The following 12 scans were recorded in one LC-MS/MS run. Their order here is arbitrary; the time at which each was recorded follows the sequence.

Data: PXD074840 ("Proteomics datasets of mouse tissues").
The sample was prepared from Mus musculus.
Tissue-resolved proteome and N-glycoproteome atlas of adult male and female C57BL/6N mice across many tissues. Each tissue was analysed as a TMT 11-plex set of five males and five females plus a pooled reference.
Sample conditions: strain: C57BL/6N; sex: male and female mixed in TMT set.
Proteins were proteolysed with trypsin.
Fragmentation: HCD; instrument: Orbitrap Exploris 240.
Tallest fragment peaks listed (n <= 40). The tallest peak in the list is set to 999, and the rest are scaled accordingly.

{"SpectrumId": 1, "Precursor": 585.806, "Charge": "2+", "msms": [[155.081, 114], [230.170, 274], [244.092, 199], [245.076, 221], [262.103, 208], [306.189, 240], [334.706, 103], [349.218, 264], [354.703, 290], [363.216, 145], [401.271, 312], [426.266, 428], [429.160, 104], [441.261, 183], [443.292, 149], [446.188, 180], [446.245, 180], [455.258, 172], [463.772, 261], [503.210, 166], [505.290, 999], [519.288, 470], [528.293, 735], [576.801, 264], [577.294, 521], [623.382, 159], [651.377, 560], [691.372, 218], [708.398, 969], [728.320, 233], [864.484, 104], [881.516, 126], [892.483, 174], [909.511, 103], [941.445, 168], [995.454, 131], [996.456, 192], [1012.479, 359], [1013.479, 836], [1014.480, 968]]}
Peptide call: [TMT6plex]-GRPQGPSQD (0.99)
Peak labels: 262.103 is y2; 446.188 is y4; 503.210 is y5; 728.320 is y7; 443.292 is b2; 334.706 is b4^2; 363.216 is b5^2; 909.511 is b7; 455.258 is b7^2; 519.288 is b8^2; 244.092 is y2-H2O; 245.076 is y2-NH3; 429.160 is y4-NH3; 426.266 is b2-NH3; 651.377 is b4-NH3; 708.398 is b5-NH3; 354.703 is b5-NH3^2; 892.483 is b7-NH3; 881.516 is a7; 576.801 is precursor-H2O^2; 577.294 is precursor-NH3^2; 155.081 is GP internal; 230.170 is tag ion
Retention time: 12.3 min

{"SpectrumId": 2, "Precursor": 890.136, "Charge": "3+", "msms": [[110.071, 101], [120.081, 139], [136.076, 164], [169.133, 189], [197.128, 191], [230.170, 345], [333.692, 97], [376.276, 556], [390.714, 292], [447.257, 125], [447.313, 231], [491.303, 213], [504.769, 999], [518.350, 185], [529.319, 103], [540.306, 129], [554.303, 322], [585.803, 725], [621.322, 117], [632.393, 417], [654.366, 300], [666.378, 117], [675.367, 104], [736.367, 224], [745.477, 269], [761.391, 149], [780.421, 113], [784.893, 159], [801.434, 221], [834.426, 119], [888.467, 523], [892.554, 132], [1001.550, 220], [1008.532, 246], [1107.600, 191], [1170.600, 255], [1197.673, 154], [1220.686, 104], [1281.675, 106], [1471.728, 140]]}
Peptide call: [TMT6plex]-RLETYYN[Deamidated]ATEPVISFYDK[TMT6plex] (0.90)
Peak labels: 376.276 is y1; 491.303 is y2; 654.366 is y3; 801.434 is y4; 888.467 is y5; 1001.550 is y6; 1197.673 is y8; 1170.600 is b7; 585.803 is b7^2; 621.322 is b8^2; 1471.728 is b10; 736.367 is b10^2; 784.893 is b11^2; 834.426 is b12^2; 169.133 is PV-CO internal; 197.128 is PV internal; 447.257 is VISF internal; 120.081 is imm(F); 136.076 is imm(Y); 230.170 is tag ion
Retention time: 59.5 min

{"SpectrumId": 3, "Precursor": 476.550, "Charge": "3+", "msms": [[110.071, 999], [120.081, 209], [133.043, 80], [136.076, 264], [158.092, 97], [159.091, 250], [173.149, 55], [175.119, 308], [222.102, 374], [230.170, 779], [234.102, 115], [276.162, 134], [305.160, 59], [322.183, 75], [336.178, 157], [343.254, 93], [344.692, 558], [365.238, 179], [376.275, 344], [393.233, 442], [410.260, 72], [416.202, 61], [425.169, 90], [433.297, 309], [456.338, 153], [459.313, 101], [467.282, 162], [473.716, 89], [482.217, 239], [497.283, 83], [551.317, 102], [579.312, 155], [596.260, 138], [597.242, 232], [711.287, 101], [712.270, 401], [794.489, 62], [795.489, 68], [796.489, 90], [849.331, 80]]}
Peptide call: [TMT6plex]-YWHDN[Deamidated]C[Carbamidomethyl]FR (0.99)
Peak labels: 175.119 is y1; 322.183 is y2; 482.217 is y3; 597.242 is y4; 712.270 is y5; 849.331 is y6; 425.169 is y6^2; 393.233 is b1; 579.312 is b2; 416.202 is b4^2; 473.716 is b5^2; 158.092 is y1-NH3; 305.160 is y2-NH3; 365.238 is a1; 551.317 is a2; 110.071 is imm(H); 120.081 is imm(F); 133.043 is imm(C(cam)); 136.076 is imm(Y); 159.091 is imm(W); 230.170 is tag ion
Retention time: 37.1 min

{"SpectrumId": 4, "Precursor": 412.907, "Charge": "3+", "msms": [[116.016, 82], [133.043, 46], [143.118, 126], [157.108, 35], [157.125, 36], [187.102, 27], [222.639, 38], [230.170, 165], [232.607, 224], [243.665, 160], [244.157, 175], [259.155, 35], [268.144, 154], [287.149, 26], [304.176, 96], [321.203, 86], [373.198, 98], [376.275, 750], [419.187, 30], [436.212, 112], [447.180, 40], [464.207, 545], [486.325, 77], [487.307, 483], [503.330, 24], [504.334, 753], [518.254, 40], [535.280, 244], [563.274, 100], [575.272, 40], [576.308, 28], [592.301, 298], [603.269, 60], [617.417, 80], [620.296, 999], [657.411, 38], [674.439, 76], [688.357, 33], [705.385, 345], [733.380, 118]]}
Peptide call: RFC[Carbamidomethyl]VGLQK[TMT6plex] (0.99)
Peak labels: 376.275 is y1; 504.334 is y2; 617.417 is y3; 674.439 is y4; 304.176 is b2; 464.207 is b3; 232.607 is b3^2; 563.274 is b4; 620.296 is b5; 733.380 is b6; 486.325 is y2-H2O; 487.307 is y2-NH3; 244.157 is y2-NH3^2; 657.411 is y4-NH3; 287.149 is b2-NH3; 447.180 is b3-NH3; 603.269 is b5-NH3; 436.212 is a3; 535.280 is a4; 592.301 is a5; 705.385 is a6; 133.043 is imm(C(cam)); 230.170 is tag ion
Retention time: 35.1 min

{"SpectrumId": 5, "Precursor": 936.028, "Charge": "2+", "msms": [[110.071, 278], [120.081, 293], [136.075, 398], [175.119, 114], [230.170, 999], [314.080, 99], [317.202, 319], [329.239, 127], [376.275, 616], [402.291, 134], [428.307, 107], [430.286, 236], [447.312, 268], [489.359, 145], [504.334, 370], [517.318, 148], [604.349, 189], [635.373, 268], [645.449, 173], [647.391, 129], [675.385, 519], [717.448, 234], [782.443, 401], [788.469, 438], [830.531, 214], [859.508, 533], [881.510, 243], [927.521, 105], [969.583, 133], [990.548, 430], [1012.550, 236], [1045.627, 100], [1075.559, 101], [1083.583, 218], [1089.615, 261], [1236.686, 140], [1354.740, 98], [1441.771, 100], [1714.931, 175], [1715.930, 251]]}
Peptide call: [TMT6plex]-SISSALAMVFMGAK[TMT6plex] (0.99)
Peak labels: 376.275 is y1; 447.312 is y2; 504.334 is y3; 635.373 is y4; 782.443 is y5; 881.510 is y6; 1012.550 is y7; 1083.583 is y8; 1354.740 is y11; 1441.771 is y12; 317.202 is b1; 430.286 is b2; 517.318 is b3; 604.349 is b4; 675.385 is b5; 788.469 is b6; 859.508 is b7; 990.548 is b8; 1089.615 is b9; 1236.686 is b10; 402.291 is a2; 647.391 is a5; 927.521 is precursor-NH3^2; 120.081 is imm(F); 230.170 is tag ion
Retention time: 84.1 min

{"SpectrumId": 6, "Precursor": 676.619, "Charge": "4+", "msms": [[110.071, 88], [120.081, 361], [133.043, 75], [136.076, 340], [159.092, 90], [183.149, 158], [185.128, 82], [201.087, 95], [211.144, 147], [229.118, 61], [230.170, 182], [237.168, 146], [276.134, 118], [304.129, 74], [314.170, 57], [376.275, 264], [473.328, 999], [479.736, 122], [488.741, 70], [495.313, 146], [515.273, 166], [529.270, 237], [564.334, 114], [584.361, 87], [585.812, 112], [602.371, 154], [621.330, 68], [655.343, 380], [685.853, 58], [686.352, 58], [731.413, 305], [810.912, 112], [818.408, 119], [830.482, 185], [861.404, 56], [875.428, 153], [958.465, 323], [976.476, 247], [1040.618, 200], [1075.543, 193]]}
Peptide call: [TMT6plex]-PPAC[Carbamidomethyl]YGTVLAEFQPLVEEPK[TMT6plex] (0.99)
Peak labels: 376.275 is y1; 473.328 is y2; 237.168 is y2^2; 602.371 is y3; 731.413 is y4; 830.482 is y5; 1040.618 is y7; 495.313 is b3; 655.343 is b4; 818.408 is b5; 875.428 is b6; 976.476 is b7; 1075.543 is b8; 584.361 is y3-H2O; 958.465 is b7-H2O; 183.149 is PL-CO internal; 185.128 is LA internal; 201.087 is AE internal; 211.144 is PL internal; 229.118 is VE internal; 276.134 is FQ internal; 314.170 is LAE internal; 120.081 is imm(F); 133.043 is imm(C(cam)); 136.076 is imm(Y); 230.170 is tag ion
Retention time: 74.1 min

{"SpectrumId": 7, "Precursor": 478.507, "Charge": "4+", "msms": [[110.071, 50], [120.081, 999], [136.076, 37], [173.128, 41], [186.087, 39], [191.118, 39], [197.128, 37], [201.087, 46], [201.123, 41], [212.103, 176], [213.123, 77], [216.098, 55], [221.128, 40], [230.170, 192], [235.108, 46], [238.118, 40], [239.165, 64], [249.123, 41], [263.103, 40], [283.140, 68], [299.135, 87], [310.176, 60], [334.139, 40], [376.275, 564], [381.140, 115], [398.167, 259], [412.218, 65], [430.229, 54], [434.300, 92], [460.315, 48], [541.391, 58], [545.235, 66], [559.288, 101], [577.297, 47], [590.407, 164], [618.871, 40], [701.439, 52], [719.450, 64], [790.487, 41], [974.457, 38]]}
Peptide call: LSQTFPNADFAEITK[TMT6plex] (0.99)
Peak labels: 376.275 is y1; 239.165 is y2^2; 590.407 is y3; 719.450 is y4; 790.487 is y5; 201.123 is b2; 430.229 is b4; 577.297 is b5; 974.457 is b9; 701.439 is y4-H2O; 412.218 is b4-H2O; 559.288 is b5-H2O; 173.128 is a2; 186.087 is NA internal; 201.087 is AE internal; 212.103 is PN internal; 216.098 is SQ internal; 221.128 is TF-CO internal; 235.108 is DF-CO internal; 249.123 is TF internal; 263.103 is DF internal; 283.140 is PNA internal; 334.139 is ADF internal; 398.167 is PNAD internal; 545.235 is PNADF internal; 120.081 is imm(F); 230.170 is tag ion
Retention time: 56.2 min

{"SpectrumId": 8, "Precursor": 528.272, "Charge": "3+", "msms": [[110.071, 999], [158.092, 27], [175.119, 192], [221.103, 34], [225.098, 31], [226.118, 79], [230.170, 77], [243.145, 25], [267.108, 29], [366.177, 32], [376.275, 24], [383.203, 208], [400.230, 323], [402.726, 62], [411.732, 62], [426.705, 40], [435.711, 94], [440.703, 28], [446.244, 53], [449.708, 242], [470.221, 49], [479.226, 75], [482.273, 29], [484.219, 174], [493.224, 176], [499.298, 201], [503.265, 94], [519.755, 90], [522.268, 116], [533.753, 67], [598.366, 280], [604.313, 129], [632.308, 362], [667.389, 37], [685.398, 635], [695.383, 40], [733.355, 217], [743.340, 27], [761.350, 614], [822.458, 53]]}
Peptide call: [TMT6plex]-SEGEEHSVVPQR (0.99)
Peak labels: 175.119 is y1; 400.230 is y3; 499.298 is y4; 598.366 is y5; 685.398 is y6; 822.458 is y7; 411.732 is y7^2; 446.244 is b2; 503.265 is b3; 632.308 is b4; 761.350 is b5; 449.708 is b6^2; 493.224 is b7^2; 158.092 is y1-NH3; 383.203 is y3-NH3; 482.273 is y4-NH3; 667.389 is y6-H2O; 402.726 is y7-H2O^2; 743.340 is b5-H2O; 440.703 is b6-H2O^2; 484.219 is b7-H2O^2; 533.753 is b8-H2O^2; 604.313 is a4; 733.355 is a5; 522.268 is precursor-H2O^3; 225.098 is HS internal; 226.118 is PQ internal; 267.108 is EH internal; 110.071 is imm(H); 230.170 is tag ion
Retention time: 20.0 min

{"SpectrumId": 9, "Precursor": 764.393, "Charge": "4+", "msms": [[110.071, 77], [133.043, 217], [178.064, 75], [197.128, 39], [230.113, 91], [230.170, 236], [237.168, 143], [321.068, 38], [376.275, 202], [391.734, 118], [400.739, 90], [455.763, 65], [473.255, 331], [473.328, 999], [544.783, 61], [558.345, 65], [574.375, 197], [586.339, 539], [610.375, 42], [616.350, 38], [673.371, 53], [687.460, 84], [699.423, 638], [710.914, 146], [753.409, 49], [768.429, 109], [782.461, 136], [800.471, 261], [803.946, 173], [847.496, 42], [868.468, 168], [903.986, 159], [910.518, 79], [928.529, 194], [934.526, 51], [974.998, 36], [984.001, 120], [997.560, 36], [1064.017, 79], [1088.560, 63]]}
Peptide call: [TMT6plex]-NEILTQC[Carbamidomethyl]C[Carbamidomethyl]AEADK[TMT6plex]ESC[Carbamidomethyl]LTPK[TMT6plex] (0.99)
Peak labels: 376.275 is y1; 473.328 is y2; 237.168 is y2^2; 574.375 is y3; 687.460 is y4; 847.496 is y5; 934.526 is y6; 710.914 is y8^2; 768.429 is y9^2; 803.946 is y10^2; 868.468 is y11^2; 903.986 is y12^2; 984.001 is y13^2; 1064.017 is y14^2; 473.255 is b2; 586.339 is b3; 699.423 is b4; 800.471 is b5; 928.529 is b6; 1088.560 is b7; 974.998 is y13-H2O^2; 782.461 is b5-H2O; 910.518 is b6-H2O; 558.345 is a3; 230.113 is TQ internal; 321.068 is C[Carbamidomethyl]C[Carbamidomethyl] internal; 673.371 is EADK[TMT6plex] internal; 133.043 is imm(C(cam)); 230.170 is tag ion
Retention time: 45.4 min

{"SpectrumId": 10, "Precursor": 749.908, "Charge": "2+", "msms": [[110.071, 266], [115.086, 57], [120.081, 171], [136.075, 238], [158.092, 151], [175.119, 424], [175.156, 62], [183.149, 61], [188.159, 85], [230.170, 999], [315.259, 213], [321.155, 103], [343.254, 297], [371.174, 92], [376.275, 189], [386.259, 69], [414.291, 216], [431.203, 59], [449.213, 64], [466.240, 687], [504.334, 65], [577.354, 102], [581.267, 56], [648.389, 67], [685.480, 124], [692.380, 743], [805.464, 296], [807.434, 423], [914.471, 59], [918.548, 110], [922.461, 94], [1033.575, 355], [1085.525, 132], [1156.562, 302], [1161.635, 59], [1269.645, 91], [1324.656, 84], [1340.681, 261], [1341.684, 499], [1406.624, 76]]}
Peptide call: [TMT6plex]-LAYDILDQYR (0.99)
Peak labels: 175.119 is y1; 466.240 is y3; 581.267 is y4; 807.434 is y6; 922.461 is y7; 1085.525 is y8; 1156.562 is y9; 343.254 is b1; 414.291 is b2; 577.354 is b3; 692.380 is b4; 805.464 is b5; 918.548 is b6; 1033.575 is b7; 1161.635 is b8; 158.092 is y1-NH3; 321.155 is y2-NH3; 449.213 is y3-NH3; 315.259 is a1; 136.075 is imm(Y); 230.170 is tag ion
Retention time: 62.9 min

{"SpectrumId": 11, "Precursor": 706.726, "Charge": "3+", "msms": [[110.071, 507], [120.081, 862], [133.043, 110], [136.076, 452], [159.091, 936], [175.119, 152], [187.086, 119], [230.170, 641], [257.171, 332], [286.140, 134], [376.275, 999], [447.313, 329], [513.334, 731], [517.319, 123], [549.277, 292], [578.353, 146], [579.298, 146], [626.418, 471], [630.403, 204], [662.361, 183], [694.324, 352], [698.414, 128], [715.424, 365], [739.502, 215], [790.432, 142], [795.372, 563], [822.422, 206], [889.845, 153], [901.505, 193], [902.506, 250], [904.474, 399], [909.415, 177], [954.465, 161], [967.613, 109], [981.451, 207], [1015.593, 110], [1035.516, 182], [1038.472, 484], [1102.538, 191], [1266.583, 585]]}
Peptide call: [TMT6plex]-FSDDTWGIDILLHK[TMT6plex] (0.99)
Peak labels: 376.275 is y1; 513.334 is y2; 257.171 is y2^2; 626.418 is y3; 739.502 is y4; 967.613 is y6; 579.298 is b3; 694.324 is b4; 795.372 is b5; 981.451 is b6; 1038.472 is b7; 1266.583 is b9; 286.140 is GID internal; 110.071 is imm(H); 120.081 is imm(F); 159.091 is imm(W); 230.170 is tag ion
Retention time: 75.6 min

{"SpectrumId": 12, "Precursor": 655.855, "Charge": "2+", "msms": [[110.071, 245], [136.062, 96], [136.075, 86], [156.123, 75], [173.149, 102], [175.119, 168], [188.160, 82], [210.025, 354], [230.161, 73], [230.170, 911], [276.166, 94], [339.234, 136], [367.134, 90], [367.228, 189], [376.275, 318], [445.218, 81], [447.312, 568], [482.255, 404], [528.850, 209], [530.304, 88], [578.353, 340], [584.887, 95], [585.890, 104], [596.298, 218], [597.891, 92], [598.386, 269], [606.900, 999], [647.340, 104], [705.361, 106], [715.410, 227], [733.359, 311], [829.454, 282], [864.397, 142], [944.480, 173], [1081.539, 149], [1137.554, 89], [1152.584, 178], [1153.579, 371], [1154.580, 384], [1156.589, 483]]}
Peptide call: [TMT6plex]-HN[Deamidated]NHMAK[TMT6plex] (0.99)
Peak labels: 376.275 is y1; 447.312 is y2; 578.353 is y3; 715.410 is y4; 829.454 is y5; 944.480 is y6; 367.228 is b1; 482.255 is b2; 596.298 is b3; 733.359 is b4; 864.397 is b5; 339.234 is a1; 705.361 is a4; 647.340 is precursor-NH3^2; 367.134 is N[Deamidated]NH internal; 110.071 is imm(H); 230.170 is tag ion
Retention time: 13.7 min